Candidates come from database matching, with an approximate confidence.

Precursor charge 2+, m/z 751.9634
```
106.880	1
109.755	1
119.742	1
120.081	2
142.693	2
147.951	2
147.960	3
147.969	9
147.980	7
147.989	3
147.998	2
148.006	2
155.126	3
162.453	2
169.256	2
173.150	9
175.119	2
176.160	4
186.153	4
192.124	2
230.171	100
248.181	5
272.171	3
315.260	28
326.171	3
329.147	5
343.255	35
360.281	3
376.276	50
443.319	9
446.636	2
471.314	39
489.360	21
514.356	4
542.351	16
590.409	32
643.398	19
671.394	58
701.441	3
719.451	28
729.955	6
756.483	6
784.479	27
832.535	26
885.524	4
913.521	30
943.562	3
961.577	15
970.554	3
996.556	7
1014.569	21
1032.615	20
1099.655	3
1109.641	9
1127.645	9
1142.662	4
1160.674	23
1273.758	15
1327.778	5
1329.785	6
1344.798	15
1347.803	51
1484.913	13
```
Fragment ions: 376.276 (y1), 489.360 (y2), 590.409 (y3), 719.451 (y4), 832.535 (y5), 961.577 (y6), 1032.615 (y7), 1160.674 (y8), 343.255 (b1), 471.314 (b2), 542.351 (b3), 671.394 (b4), 784.479 (b5), 913.521 (b6), 1014.569 (b7), 1127.645 (b8), 701.441 (y4-H2O), 943.562 (y6-H2O), 1142.662 (y8-H2O), 996.556 (b7-H2O), 1109.641 (b8-H2O), 315.260 (a1), 443.319 (a2), 514.356 (a3), 643.398 (a4), 756.483 (a5), 885.524 (a6), 1099.655 (a8), 329.147 (int QAE), 230.171 (whole tag)
Peptide candidates:
1. (+229.16)-LQAEIETLK(+229.16) (prob. 99%)
PTMs: a TMT 6/10/11-plex tag on the N-terminus and a TMT 6/10/11-plex tag on K9 | Calculated mass: 1501.9121 Da | Matched intensity: 77% | Backbone bonds with an ion: 8 of 8 | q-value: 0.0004 | Order not fixed by the main ion series: none

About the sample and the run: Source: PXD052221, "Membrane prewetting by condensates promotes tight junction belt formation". Sample organism: Canis lupus familiaris. Sample conditions: strain: MDCK-II. Enzyme: trypsin. What were the spectra measured on? Orbitrap Fusion Lumos.